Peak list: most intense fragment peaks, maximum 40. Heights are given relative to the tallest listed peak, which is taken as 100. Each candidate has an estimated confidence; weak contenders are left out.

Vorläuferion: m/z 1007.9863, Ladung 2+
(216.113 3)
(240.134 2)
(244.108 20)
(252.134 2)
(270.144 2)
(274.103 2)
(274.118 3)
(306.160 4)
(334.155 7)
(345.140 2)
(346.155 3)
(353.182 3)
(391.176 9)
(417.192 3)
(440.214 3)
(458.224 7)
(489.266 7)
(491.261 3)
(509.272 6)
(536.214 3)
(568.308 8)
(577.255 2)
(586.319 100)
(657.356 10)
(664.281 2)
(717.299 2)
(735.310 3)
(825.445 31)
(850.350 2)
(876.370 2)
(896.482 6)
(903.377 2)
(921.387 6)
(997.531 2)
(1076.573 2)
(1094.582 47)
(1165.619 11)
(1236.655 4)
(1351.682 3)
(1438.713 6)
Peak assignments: y6+ (586.319) | y12+ (1094.582) | y9+ (825.445) | b2+ (244.108) | y13+ (1165.619) | y7+ (657.356) | b3+ (391.176) | y6-H2O+ (568.308) | y5+ (489.266) | int(WF) (334.155) | y10+ (896.482) | int(PTAPAA) (509.272) | y16+ (1438.713) | b8+ (921.387) | int(WF-CO) (306.160) | y14+ (1236.655) | int(WS) (274.118) | a2+ (216.113) | y15+ (1351.682) | int(FWSD) (536.214) | int(APPS) (353.182) | int(PPSAS) (440.214) | b7+ (850.350) | b8-H2O+ (903.377) | b4+ (577.255) | int(SDA) (274.103) | int(AAP) (240.134) | int(APT-H2O) (252.134) | int(APT) (270.144) | b5+ (664.281) | y12-H2O+ (1076.573) | y11+ (997.531) | int(SDAA) (345.140)
Best hit: GWFWSDAAPTAPAAPPSASK
Assignment confidence: confident, 99%
Chemical formula: C94H131N23O27 | Precursor error: -0.2 ppm | Explained intensity: 93% | Taxon: Chaetomium thermophilum | Precursor neutral mass: 2013.958 Da | Residues the ladder does not order: G1-W2, P12-A13, P16-K20

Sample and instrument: The sample was sourced from Thermochaetoides thermophila. Sample conditions: material: purified mitochondrial complex I. Proteolysis was carried out with trypsin. The instrument was Orbitrap Fusion Lumos, and the fragmentation method was HCD.